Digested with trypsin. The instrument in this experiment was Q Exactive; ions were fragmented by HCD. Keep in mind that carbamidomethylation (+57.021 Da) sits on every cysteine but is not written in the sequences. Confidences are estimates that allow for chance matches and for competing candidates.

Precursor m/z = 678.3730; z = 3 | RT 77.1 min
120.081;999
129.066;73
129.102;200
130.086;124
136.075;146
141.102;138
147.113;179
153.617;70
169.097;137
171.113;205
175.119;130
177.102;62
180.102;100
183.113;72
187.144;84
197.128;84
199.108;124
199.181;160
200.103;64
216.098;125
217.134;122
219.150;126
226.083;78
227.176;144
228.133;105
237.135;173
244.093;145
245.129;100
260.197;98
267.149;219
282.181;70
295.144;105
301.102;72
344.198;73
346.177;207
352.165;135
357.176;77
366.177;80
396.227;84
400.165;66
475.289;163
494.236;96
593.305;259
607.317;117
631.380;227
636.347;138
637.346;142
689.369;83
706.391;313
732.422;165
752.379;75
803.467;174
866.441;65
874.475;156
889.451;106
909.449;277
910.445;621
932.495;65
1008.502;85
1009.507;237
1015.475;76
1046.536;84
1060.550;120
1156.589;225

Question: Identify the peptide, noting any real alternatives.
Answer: VHEQVIPAINEATGVSQLK 99%

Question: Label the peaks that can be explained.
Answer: 147.113 (y1), 260.197 (y2), 475.289 (y4), 631.380 (y6), 732.422 (y7), 803.467 (y8), 932.495 (y9), 1046.536 (y10), 237.135 (b2), 366.177 (b3), 494.236 (b4), 593.305 (b5), 706.391 (b6), 874.475 (b8), 129.102 (y1-H2O), 130.086 (y1-NH3), 689.369 (b6-NH3), 607.317 (b11-NH3++), 282.181 (internal IPA), 357.176 (internal EQV), 396.227 (internal PAIN)